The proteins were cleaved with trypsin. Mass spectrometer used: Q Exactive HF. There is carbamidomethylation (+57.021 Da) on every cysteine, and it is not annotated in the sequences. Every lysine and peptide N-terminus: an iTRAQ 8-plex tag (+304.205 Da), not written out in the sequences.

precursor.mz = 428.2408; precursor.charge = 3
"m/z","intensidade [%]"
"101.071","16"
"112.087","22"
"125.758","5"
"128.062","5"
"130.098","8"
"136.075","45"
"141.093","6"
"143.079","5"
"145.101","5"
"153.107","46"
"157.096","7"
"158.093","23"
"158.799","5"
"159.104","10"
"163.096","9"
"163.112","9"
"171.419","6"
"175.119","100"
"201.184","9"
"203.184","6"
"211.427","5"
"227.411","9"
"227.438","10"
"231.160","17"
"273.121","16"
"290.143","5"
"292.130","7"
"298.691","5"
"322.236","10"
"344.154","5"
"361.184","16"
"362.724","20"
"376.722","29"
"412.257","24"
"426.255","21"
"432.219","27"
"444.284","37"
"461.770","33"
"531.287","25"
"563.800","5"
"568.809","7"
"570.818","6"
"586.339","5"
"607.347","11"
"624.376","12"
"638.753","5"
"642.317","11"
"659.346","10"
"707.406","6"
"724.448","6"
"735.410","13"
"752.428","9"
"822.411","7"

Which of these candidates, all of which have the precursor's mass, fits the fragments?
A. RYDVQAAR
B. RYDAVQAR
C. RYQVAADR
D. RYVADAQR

The answer is RYQVAADR, option C. Matched b and y ion counts: 5 for A, 5 for B, 13 for C and 5 for D.

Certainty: 0.99
Fragment annotation:
y1: 175.119
imm. Y: 136.075
b5^2+: 461.770
b3^2+: 376.722
y4: 432.219
y5: 531.287
y1-17: 158.093
imm. R-17: 112.087
b4^2+: 426.255
b1^2+: 231.160
y2-17: 273.121
y3: 361.184
imm. Q: 101.071
b3-17: 735.410
b2: 624.376
b2-17: 607.347
y6-17: 642.317
y6: 659.346
b3: 752.428
y7: 822.411
YQ internal: 292.130
y3-17: 344.154
AA internal: 143.079
y2: 290.143